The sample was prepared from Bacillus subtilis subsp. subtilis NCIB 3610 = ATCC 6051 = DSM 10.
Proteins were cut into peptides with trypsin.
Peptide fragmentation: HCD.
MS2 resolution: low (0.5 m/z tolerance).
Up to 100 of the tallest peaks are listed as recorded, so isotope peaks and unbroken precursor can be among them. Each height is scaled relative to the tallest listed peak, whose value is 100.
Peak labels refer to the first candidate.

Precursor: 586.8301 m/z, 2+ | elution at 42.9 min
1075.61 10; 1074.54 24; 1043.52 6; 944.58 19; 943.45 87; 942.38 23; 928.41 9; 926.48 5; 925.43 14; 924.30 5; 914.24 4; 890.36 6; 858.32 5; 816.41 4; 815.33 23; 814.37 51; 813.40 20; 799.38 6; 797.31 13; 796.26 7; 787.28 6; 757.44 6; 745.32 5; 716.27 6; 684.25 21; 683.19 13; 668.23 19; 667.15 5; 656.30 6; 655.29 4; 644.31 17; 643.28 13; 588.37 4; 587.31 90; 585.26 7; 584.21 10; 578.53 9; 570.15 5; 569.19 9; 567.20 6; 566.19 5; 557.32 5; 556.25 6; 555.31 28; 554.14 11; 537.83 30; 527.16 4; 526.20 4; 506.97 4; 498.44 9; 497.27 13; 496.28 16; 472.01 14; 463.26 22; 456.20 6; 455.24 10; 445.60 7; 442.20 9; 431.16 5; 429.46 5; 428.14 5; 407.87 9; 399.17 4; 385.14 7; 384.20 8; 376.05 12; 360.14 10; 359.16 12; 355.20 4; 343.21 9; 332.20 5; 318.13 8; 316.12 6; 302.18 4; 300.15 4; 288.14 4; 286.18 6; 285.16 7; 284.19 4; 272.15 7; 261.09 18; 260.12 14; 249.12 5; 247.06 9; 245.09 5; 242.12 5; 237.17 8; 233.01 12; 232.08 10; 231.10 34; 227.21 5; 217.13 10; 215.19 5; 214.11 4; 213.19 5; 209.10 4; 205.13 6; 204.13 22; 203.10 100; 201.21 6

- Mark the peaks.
  203.10 [a2], 814.37 [b7], 231.10 [b2], 942.38 [y8], 815.33 [b7 iso1], 813.40 [y7], 496.28 [y4], 260.12 [y2], 925.43 [y8-NH3], 643.28 [y5], 359.16 [y3], 926.48 [y8-NH3 iso1], 242.12 [y2-H2O], 399.17 [b4-H2O]

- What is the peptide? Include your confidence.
  VMEGLFHVIK
Reliability: near certain, 99%